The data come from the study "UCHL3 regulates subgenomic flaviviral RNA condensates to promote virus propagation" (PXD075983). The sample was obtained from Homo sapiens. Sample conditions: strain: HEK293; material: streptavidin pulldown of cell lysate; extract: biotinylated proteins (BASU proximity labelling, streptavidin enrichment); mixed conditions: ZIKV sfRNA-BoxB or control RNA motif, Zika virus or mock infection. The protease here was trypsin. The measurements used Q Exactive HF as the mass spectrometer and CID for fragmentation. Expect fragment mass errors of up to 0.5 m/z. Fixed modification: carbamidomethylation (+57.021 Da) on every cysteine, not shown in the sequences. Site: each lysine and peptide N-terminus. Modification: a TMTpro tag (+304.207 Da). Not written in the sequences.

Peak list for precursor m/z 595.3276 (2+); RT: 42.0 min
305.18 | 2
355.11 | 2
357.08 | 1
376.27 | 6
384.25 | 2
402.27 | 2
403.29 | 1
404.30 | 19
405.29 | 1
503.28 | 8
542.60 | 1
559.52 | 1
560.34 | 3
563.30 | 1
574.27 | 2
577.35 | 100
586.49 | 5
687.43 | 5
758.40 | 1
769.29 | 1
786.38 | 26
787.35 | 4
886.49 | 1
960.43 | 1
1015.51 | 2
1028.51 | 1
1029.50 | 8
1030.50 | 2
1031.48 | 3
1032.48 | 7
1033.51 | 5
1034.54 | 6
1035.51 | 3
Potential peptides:
#1 VPGEAQER (0.98)
Modified residues: only the fixed ones | Formula: C44[13C]7H85N13[15N]2O17 | Precursor error: -1.4 ppm | Cleavages seen: 4 of 7 | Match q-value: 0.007 | Source protein: Uncharacterized protein KIAA1671 (KIAA1671, Q9BY89) | Taxon: Homo sapiens | Neutral mass: 1188.641 Da | Residues the ladder does not order: P2-E4, A5-Q6
Peak annotations:
y4: 503.28
y7 +PGE: 786.38
b1 +V: 404.30
b4 +PGE: 687.43
b6 +AQ: 886.49
b7 +E: 1015.51
a1: 376.27
parent-H2O++: 586.49
b1 iso1: 405.29
y7 iso1: 787.35